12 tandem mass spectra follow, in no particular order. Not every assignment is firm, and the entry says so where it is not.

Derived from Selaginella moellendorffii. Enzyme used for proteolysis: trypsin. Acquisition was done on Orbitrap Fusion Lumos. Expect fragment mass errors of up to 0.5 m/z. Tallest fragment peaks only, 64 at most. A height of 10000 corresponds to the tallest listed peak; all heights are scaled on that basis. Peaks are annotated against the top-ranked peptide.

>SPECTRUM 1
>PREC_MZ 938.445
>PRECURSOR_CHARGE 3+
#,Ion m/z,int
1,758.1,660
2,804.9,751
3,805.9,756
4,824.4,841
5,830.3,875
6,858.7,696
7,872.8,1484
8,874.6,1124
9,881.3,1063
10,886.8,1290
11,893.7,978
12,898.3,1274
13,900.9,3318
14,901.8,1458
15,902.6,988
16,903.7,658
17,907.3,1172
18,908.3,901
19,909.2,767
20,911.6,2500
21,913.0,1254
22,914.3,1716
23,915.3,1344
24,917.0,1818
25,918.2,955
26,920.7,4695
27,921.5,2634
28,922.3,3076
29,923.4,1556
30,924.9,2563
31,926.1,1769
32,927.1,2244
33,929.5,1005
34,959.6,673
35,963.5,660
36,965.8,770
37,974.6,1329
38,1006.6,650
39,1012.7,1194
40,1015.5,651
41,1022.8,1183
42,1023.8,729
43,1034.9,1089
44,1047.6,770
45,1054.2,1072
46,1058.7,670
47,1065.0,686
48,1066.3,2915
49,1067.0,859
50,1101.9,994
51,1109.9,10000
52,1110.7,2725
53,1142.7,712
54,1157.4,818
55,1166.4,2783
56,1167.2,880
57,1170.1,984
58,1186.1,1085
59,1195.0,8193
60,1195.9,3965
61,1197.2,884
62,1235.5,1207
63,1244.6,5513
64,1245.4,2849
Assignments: 922.3: y17^2+, 1022.8: y19^2+, 1109.9: y21^2+, 1195.0: y23^2+, 1244.6: y24^2+
Interpretation: GVAVVGISSNSVATHPEDGPQM[+15.9949]MAEDAK (30%) / GVAVVGISSNSVATHPEDGPQMM[+15.9949]AEDAK (30%)

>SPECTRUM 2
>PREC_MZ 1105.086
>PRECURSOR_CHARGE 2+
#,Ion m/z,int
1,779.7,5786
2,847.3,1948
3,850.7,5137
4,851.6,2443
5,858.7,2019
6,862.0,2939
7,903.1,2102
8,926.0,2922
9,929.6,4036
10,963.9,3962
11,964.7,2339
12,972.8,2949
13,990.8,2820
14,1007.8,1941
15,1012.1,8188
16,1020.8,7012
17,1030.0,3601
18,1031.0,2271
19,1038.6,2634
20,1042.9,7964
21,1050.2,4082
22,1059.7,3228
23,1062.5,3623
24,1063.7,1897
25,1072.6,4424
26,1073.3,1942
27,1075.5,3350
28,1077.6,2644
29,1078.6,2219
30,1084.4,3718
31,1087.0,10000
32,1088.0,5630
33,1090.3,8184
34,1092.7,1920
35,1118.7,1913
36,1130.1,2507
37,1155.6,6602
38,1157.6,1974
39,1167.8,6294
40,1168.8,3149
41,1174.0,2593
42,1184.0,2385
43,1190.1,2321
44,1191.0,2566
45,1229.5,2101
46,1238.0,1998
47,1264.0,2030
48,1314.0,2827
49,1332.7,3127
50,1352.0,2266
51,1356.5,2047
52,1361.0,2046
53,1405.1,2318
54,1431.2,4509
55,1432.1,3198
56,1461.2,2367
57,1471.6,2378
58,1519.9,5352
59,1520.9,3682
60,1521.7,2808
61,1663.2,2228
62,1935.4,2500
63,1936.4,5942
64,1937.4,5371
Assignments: 779.7: y7, 850.7: y8, 851.6: y8 isotope, 858.7: b9, 929.6: b10, 963.9: y9, 1020.8: y10, 1042.9: b11, 1167.8: y11, 1168.8: y11 isotope, 1190.1: b12, 1264.0: y12-17, 1352.0: y13, 1431.2: b15, 1432.1: b15 isotope
Interpretation: ALEAAAFALAIFGLAGELGM[+15.9949]EK (90%)

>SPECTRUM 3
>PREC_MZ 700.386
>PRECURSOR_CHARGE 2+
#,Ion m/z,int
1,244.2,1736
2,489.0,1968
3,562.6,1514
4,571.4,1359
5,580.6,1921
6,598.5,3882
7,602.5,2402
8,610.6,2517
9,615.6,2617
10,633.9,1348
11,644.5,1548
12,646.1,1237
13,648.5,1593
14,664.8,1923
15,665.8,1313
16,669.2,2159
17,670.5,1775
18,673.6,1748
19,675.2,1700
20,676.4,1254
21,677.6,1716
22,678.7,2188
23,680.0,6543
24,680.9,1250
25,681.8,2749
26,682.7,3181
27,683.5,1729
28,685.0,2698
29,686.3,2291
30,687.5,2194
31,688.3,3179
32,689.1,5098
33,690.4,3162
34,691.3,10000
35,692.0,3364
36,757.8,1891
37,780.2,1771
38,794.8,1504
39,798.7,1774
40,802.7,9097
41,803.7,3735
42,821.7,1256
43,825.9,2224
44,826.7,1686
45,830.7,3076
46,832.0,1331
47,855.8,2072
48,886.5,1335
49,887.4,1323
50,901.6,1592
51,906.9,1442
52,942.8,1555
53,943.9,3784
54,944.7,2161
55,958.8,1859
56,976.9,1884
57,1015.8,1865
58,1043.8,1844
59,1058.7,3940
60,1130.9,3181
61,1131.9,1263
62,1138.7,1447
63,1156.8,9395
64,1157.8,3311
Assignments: 244.2: y2, 580.6: b7-18, 598.5: b7, 602.5: y6, 615.6: y13^2+, 691.3: prec-18^2+, 798.7: b9, 802.7: y8, 803.7: y8 isotope, 855.8: b10, 901.6: y9, 958.8: y10, 1015.8: y11, 1043.8: b12, 1130.9: y12, 1131.9: y12 isotope, 1138.7: b13-18, 1156.8: b13, 1157.8: b13 isotope
Interpretation: GLVDGGVVTGGMIPK (99%)

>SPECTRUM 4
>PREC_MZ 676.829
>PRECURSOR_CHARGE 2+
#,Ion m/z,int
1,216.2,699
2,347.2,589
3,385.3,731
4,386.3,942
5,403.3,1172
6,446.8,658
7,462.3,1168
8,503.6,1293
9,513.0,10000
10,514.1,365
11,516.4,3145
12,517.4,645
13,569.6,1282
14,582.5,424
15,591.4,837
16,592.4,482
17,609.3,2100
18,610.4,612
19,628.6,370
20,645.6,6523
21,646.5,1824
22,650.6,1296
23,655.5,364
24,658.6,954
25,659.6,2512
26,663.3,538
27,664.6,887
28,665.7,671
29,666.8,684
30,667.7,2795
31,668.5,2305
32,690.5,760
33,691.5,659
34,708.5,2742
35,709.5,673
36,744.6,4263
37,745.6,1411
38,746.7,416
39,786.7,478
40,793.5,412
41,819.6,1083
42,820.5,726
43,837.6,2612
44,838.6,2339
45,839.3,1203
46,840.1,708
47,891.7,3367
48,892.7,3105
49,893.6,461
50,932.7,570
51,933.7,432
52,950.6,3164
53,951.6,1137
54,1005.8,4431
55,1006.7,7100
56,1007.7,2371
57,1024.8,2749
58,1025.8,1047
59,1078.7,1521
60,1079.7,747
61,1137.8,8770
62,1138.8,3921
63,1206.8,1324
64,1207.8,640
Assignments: 216.2: b2, 347.2: b3, 385.3: y3-18, 403.3: y3, 462.3: b4, 516.4: y4, 517.4: y4 isotope, 569.6: y9^2+, 591.4: b5-18, 609.3: b5, 610.4: b5 isotope, 628.6: y5-17, 645.6: y5, 646.5: y5 isotope, 690.5: b6-18, 708.5: b6, 709.5: b6 isotope, 744.6: y6, 745.6: y6 isotope, 819.6: b7-18, 837.6: b7, 891.7: y7, 932.7: b8-18, 950.6: b8, 951.6: b8 isotope, 1006.7: y8, 1007.7: y8 isotope, 1078.7: b9, 1079.7: b9 isotope, 1137.8: y9, 1138.8: y9 isotope, 1206.8: b10, 1207.8: b10 isotope
Interpretation: SQMDFVELQQK (99%)

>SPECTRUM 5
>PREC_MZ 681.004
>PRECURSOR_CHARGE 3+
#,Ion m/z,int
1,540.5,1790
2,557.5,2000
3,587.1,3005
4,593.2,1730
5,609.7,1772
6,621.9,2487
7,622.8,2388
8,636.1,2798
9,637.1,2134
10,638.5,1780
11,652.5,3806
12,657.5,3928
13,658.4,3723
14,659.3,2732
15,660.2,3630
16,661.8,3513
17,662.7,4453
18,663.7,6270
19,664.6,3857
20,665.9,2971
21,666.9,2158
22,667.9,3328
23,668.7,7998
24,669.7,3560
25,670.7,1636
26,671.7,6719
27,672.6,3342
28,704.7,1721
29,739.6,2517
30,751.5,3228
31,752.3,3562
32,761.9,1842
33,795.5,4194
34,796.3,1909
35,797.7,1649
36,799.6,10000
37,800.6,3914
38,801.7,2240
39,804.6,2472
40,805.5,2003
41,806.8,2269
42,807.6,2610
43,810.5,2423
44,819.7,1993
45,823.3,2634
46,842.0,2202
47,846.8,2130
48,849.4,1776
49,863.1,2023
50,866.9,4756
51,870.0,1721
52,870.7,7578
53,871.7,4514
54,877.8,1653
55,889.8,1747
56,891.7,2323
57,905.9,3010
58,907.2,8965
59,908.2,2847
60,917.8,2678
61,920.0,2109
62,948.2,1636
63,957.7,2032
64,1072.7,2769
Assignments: 540.5: b5, 621.9: b12^2+, 652.5: y5, 668.7: b6, 669.7: b6 isotope, 739.6: b7, 751.5: y13^2+, 799.6: y6, 800.6: y6 isotope, 810.5: b8, 870.7: y7, 871.7: y7 isotope, 907.2: y16^2+, 948.2: b17^2+, 957.7: b9, 1072.7: b10
Interpretation: LDPDVQAAFDVAFDNIYK (99%)

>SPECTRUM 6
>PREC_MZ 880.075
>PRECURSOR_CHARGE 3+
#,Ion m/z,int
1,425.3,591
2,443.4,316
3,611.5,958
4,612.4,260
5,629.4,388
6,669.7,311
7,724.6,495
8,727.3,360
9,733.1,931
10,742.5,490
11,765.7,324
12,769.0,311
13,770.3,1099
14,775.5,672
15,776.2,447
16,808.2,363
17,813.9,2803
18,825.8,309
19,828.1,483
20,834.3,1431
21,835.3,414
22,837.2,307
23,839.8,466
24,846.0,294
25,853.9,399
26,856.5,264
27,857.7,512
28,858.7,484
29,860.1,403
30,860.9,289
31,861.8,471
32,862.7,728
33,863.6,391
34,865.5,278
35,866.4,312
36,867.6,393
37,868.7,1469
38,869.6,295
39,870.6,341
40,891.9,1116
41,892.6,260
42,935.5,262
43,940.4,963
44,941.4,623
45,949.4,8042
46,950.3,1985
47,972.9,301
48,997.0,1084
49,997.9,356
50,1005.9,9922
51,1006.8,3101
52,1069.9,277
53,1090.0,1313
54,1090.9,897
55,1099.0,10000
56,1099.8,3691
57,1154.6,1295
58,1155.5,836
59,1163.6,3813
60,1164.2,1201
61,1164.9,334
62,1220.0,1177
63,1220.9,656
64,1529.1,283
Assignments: 425.3: b4-18, 443.4: b4, 611.5: b5-18, 612.4: b5-18 isotope, 629.4: b5, 733.1: y18^3+, 834.3: y14^2+, 891.9: y15^2+, 940.4: y16-17^2+ or y16-18^2+, 949.4: y16^2+, 1005.9: y17^2+, 1099.0: y18^2+, 1220.0: y20^2+
Interpretation: EALEWLDDNNTAEKEDFDDKLK (90%)

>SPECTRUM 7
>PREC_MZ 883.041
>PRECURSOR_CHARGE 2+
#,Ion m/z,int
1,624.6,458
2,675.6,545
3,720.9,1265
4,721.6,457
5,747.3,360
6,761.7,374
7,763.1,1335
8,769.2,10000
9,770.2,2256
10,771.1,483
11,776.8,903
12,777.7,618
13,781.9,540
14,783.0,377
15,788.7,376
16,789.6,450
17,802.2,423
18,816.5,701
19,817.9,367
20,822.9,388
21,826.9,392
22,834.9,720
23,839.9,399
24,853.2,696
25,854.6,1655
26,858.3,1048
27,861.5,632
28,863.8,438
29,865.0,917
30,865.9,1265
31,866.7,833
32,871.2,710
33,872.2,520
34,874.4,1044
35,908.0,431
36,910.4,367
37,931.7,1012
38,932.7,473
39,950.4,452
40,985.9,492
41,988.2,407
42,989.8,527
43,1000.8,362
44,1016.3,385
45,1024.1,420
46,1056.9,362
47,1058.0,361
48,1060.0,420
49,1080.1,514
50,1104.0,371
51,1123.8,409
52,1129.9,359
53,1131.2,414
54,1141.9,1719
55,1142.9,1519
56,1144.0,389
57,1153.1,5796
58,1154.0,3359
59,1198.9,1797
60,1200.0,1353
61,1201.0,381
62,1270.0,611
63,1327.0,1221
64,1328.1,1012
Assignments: 624.6: b7, 720.9: y15^2+, 721.6: b8, 761.7: y7, 834.9: b9, 874.4: prec-18^2+, 931.7: y9, 932.7: y9 isotope, 1104.0: b12, 1123.8: y11-18, 1141.9: y11, 1142.9: y11 isotope, 1198.9: y12, 1200.0: y12 isotope, 1270.0: y13, 1327.0: y14, 1328.1: y14 isotope
Interpretation: LLVLGAGPIGLVTMLAAR (99%)

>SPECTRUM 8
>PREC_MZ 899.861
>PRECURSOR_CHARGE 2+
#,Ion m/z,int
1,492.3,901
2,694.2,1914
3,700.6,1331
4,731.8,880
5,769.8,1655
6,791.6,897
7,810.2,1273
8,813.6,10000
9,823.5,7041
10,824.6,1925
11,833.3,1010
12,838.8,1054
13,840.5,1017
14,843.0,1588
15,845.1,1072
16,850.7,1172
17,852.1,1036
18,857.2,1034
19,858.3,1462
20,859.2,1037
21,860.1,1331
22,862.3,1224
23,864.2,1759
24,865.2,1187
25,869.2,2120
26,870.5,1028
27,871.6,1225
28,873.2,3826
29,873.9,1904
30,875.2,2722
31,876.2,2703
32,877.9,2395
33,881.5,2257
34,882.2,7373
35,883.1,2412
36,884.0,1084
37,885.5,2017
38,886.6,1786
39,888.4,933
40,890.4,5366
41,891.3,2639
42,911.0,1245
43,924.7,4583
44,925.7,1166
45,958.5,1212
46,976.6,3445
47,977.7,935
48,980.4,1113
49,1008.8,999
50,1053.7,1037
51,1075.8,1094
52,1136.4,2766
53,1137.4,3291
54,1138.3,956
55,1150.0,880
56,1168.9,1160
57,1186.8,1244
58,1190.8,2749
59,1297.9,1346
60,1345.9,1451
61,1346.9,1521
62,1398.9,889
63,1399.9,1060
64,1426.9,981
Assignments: 492.3: y4, 823.5: y7, 824.6: y7 isotope, 843.0: y14^2+, 858.3: b7-17, 859.2: b7-17 isotope, 890.4: prec-18^2+, 924.7: y8, 925.7: y8 isotope, 958.5: b8-18, 976.6: b8, 977.7: b8 isotope, 1053.7: y9
Interpretation: NEEEEDETPSFMADR (99%)

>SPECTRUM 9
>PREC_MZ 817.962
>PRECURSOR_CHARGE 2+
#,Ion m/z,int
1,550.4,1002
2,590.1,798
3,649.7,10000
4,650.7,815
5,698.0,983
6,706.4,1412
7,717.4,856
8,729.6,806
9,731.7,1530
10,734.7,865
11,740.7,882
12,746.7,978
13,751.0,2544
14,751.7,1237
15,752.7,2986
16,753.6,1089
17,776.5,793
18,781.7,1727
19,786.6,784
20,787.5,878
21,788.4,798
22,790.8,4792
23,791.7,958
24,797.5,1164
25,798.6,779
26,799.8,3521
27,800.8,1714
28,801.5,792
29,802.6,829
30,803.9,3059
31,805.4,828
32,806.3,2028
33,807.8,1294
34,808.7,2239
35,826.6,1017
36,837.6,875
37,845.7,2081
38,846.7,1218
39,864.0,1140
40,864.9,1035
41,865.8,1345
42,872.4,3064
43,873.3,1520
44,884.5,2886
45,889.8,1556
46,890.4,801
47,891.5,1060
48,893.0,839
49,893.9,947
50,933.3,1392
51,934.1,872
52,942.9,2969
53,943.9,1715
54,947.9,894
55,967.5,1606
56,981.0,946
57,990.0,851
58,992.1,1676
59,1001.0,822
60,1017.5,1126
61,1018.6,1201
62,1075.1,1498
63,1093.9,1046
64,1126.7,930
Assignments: 649.7: y11^2+ or a6, 746.7: y6, 790.8: b7, 791.7: b7 isotope, 845.7: y7, 846.7: y7 isotope, 889.8: b8
Interpretation: [-17.0265]-QLLPQNIVESELLR (75%)

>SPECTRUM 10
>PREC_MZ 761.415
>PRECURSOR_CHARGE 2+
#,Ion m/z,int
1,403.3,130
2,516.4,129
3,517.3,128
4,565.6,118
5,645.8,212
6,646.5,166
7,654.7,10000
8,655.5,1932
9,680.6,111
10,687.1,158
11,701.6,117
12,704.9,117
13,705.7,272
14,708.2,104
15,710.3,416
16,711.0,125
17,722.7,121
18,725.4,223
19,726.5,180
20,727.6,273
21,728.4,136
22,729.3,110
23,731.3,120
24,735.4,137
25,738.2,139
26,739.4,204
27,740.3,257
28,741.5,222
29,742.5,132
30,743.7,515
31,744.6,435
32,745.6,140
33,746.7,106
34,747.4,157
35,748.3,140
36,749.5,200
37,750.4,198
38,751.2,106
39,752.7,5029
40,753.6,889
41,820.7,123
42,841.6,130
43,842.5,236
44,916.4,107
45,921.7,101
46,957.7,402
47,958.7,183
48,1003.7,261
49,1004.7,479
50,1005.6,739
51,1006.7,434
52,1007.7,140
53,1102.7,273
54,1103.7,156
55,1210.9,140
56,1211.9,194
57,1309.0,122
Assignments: 654.7: y13^2+, 749.5: y7, 752.7: prec-18^2+, 957.7: y9, 958.7: y9 isotope, 1003.7: b10-18
Interpretation: ITPPGVHAFTPAASR (80%)

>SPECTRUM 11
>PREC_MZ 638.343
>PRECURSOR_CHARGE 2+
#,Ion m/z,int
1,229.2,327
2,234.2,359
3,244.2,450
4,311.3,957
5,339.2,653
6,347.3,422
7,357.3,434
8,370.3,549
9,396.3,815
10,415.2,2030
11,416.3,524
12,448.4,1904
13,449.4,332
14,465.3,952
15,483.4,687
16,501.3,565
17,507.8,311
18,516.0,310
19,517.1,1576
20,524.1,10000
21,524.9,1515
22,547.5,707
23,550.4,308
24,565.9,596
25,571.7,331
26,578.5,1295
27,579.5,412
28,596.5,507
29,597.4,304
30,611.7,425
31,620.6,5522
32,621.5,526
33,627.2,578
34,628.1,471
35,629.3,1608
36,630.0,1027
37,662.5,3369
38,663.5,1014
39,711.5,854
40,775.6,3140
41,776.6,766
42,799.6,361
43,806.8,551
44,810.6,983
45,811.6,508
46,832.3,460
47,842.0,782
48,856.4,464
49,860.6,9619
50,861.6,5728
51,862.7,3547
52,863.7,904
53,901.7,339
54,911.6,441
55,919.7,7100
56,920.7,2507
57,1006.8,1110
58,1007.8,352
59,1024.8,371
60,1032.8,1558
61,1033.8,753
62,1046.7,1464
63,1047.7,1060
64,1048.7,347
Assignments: 234.2: y2, 244.2: b2, 347.3: y3, 357.3: b3, 396.3: b4-18, 448.4: y4, 449.4: y4 isotope, 483.4: b5-18, 501.3: b5, 517.1: y10^2+, 547.5: y5, 596.5: b6-18, 629.3: prec-18^2+, 662.5: y6, 663.5: y6 isotope, 711.5: b7-18, 775.6: y7, 776.6: y7 isotope, 810.6: b8-18, 862.7: y8, 863.7: y8 isotope, 911.6: b9-18, 919.7: y9, 920.7: y9 isotope, 1024.8: b10-18, 1032.8: y10, 1033.8: y10 isotope
Interpretation: ENIGSLDVTLSK (99%)

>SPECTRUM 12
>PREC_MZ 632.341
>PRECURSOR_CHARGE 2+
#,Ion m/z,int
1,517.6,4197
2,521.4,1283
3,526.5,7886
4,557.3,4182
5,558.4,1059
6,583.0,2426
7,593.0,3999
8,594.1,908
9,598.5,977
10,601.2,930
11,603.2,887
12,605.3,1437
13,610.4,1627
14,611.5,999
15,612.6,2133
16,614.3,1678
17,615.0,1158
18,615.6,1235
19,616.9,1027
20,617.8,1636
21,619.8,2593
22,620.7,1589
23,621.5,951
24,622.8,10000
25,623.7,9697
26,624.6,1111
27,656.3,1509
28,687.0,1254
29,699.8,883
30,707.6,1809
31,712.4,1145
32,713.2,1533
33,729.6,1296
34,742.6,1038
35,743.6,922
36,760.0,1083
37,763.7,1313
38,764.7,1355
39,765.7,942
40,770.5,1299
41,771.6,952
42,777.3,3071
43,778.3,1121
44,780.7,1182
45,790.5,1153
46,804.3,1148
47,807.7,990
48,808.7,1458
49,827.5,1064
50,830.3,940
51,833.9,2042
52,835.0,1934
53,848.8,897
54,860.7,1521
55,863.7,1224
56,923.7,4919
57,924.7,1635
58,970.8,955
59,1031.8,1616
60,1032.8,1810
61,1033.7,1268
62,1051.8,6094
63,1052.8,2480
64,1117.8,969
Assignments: 521.4: y4, 526.5: y8^2+, 557.3: b5, 558.4: b5 isotope, 707.6: y5, 808.7: y6, 923.7: y7, 924.7: y7 isotope, 970.8: b8, 1051.8: y8, 1052.8: y8 isotope, 1117.8: b9
Interpretation: VLQDTWNLFK (99%)